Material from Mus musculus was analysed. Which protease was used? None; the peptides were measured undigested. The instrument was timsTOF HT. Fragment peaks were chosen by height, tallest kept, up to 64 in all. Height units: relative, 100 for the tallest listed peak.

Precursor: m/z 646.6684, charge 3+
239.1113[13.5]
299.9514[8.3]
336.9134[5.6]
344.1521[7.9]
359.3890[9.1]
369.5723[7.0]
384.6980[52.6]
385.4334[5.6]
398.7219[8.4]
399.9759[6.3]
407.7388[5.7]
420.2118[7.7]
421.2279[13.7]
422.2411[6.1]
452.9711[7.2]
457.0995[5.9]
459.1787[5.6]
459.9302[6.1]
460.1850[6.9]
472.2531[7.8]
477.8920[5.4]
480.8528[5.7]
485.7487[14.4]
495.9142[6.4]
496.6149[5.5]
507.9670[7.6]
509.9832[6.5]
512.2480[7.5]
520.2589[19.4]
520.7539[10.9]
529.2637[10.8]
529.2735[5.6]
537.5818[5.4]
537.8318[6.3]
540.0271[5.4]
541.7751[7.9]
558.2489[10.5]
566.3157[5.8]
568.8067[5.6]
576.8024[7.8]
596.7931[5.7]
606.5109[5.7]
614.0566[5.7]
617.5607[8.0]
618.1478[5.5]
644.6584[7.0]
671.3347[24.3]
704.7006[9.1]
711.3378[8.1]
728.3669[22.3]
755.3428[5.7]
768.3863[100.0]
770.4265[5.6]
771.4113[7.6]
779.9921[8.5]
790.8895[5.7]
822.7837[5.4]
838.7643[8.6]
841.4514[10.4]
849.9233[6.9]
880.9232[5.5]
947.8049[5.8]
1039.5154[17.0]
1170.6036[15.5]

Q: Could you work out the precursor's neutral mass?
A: 1936.983 Da. Working: subtract the proton mass 1.00728 from the m/z, then multiply by 3.

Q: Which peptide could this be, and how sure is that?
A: NLRETNLESLPLVDTHS (high, 99%)

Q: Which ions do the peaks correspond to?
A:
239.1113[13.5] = int(TH)
299.9514[8.3] = ?
336.9134[5.6] = ?
344.1521[7.9] = y3
359.3890[9.1] = ?
369.5723[7.0] = ?
384.6980[52.6] = y7++
385.4334[5.6] = ?
398.7219[8.4] = ?
399.9759[6.3] = ?
407.7388[5.7] = ?
420.2118[7.7] = ?
421.2279[13.7] = b7++
422.2411[6.1] = ?
452.9711[7.2] = ?
457.0995[5.9] = ?
459.1787[5.6] = y4
459.9302[6.1] = ?
460.1850[6.9] = ?
472.2531[7.8] = ?
477.8920[5.4] = ?
480.8528[5.7] = ?
485.7487[14.4] = b8++
495.9142[6.4] = ?
496.6149[5.5] = ?
507.9670[7.6] = ?
509.9832[6.5] = ?
512.2480[7.5] = ?
520.2589[19.4] = b9-H2O++
520.7539[10.9] = b9-NH3++
529.2637[10.8] = b9++
529.2735[5.6] = ?
537.5818[5.4] = ?
537.8318[6.3] = ?
540.0271[5.4] = ?
541.7751[7.9] = ?
558.2489[10.5] = y5
566.3157[5.8] = ?
568.8067[5.6] = ?
576.8024[7.8] = b10-H2O++
596.7931[5.7] = ?
606.5109[5.7] = ?
614.0566[5.7] = ?
617.5607[8.0] = ?
618.1478[5.5] = ?
644.6584[7.0] = ?
671.3347[24.3] = y6
704.7006[9.1] = ?
711.3378[8.1] = b6-NH3
728.3669[22.3] = b6
755.3428[5.7] = ?
768.3863[100.0] = y7
770.4265[5.6] = ?
771.4113[7.6] = ?
779.9921[8.5] = ?
790.8895[5.7] = ?
822.7837[5.4] = ?
838.7643[8.6] = ?
841.4514[10.4] = b7
849.9233[6.9] = ?
880.9232[5.5] = ?
947.8049[5.8] = ?
1039.5154[17.0] = b9-H2O
1170.6036[15.5] = b10

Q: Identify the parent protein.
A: Vimentin (Vim, P20152), residues 422 to 438.